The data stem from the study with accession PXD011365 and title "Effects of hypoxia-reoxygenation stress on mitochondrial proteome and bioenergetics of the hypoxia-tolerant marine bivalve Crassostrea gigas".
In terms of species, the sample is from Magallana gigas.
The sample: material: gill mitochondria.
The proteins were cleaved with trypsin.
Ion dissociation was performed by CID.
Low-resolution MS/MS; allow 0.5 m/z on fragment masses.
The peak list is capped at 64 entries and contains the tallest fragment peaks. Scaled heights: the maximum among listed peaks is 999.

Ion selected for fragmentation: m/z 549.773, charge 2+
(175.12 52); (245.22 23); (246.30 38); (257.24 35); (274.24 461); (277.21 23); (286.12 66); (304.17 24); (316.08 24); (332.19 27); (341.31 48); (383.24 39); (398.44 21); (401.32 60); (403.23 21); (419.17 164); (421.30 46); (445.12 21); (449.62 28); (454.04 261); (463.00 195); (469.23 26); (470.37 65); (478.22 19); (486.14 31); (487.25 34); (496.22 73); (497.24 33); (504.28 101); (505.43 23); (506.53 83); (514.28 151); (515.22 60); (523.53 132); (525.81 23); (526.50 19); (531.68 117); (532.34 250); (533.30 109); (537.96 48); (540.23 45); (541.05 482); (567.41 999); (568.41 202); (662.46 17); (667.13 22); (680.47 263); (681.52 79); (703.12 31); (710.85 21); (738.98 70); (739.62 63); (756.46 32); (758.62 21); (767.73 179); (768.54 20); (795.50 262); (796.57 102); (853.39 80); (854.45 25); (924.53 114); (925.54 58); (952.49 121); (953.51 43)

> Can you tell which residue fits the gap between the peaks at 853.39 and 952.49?
The distance between the peaks is 99.10, which fits the residue mass of valine (V), 99.07.

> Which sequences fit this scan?
SSEDLPSHVK
Conf.: very strong
Also possible: none found

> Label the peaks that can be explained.
- y5, 567.41
- parent-H2O++, 541.05
- y6, 680.47
- y7, 795.50
- b5, 532.34
- y5 M+1, 568.41
- y8++, 463.00
- b4, 419.17
- b5-H2O, 514.28
- b9, 952.49
- y8, 924.53
- b5 M+1, 533.30
- y7 M+1, 796.57
- a5, 504.28
- y9++, 506.53
- b8, 853.39
- y6 M+1, 681.52
- b3-H2O, 286.12
- y4, 470.37
- b4-H2O, 401.32
- b5-H2O M+1, 515.22
- y8 M+1, 925.54
- b2, 175.12
- b9 M+1, 953.51
- y3, 383.24
- y2, 246.30
- b8 M+1, 854.45
- b3, 304.17
- y6-H2O, 662.46

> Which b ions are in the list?
b2, b3, b4, b5, b8 and b9.

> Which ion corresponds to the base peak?
That peak, m/z 567.41, is y5: the last 5 residues (PSHVK), charge 1+.

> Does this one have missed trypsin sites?
Zero missed sites.

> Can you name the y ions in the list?
y2, y3, y4, y5, y6, y7, y8 and y9.